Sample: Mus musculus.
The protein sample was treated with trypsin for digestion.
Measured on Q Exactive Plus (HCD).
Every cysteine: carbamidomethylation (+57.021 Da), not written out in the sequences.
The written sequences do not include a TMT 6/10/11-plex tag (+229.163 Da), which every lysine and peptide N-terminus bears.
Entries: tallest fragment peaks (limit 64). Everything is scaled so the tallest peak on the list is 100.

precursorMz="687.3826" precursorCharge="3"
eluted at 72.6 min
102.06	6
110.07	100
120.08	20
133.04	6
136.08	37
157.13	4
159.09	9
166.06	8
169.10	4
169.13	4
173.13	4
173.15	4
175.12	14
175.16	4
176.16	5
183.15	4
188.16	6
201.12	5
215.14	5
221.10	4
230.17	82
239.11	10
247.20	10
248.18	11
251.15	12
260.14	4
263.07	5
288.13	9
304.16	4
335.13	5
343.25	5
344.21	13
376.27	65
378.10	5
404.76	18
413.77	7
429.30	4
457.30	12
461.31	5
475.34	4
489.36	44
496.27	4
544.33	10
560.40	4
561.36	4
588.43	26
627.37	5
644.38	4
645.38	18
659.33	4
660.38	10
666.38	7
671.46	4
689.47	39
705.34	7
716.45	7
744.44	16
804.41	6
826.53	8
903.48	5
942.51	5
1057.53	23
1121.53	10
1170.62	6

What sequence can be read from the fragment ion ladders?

The precursor has m/z 687.3826 and charge 3+, which gives a neutral mass of 2059.126 Da.

Here is the y series, read from the C-terminus and starting from water plus a proton (19.018):
y1 376.27: +357.25 = K(+229.16)
y2 489.36: +113.09 = L/I
y3 588.43: +99.07 = V
y4 689.47: +101.04 = T
y5 826.53: +137.06 = H
Beyond the last y ion, up to the whole peptide (MH+): 1233.60 = residues left unassigned

b ladder from the N-terminus, baseline proton = 1.007:
b1 344.21: +343.20 = N with the terminal +229.16
b2 457.30: +113.09 = L/I
b3 544.33: +87.03 = S
b4 645.38: +101.05 = T
b5 744.44: +99.06 = V
b? 1121.53: +377.09 = residues left unassigned

b 1121.53 plus y 826.53 differs from the neutral mass plus two protons by 113.08 = L/I

Putting the steps together: NLSTV[377.09 Da]LHTVLK. This is not a full sequence. L is written for L/I.

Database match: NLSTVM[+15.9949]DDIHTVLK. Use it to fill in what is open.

- M[+15.9949]DD: calculated 377.089, observed 377.09
Peptide mass: 2059.139 Da (calculated).

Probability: 0.99
Peaks accounted for: imm(H) at 110.07 | int. LS-CO at 173.13 | int. LS at 201.12 | int. HT-H2O at 221.10 | tag ion at 230.17 | int. HT at 239.11 | int. IH at 251.15 | int. M[+15.9949]D at 263.07 | b1 at 344.21 | y1 at 376.27 | int. M[+15.9949]DD at 378.10 | y5-H2O 2+ at 404.76 | y5 2+ at 413.77 | a2 at 429.30 | b2 at 457.30 | y6-H2O 2+ at 461.31 | y2 at 489.36 | b3 at 544.33 | y3 at 588.43 | b4-H2O at 627.37 | b4 at 645.38 | y4-H2O at 671.46 | y4 at 689.47 | a5 at 716.45 | b5 at 744.44 | y5 at 826.53 | b7-CH4SO at 942.51 | b8-CH4SO at 1057.53 | b8 at 1121.53 | b9-CH4SO at 1170.62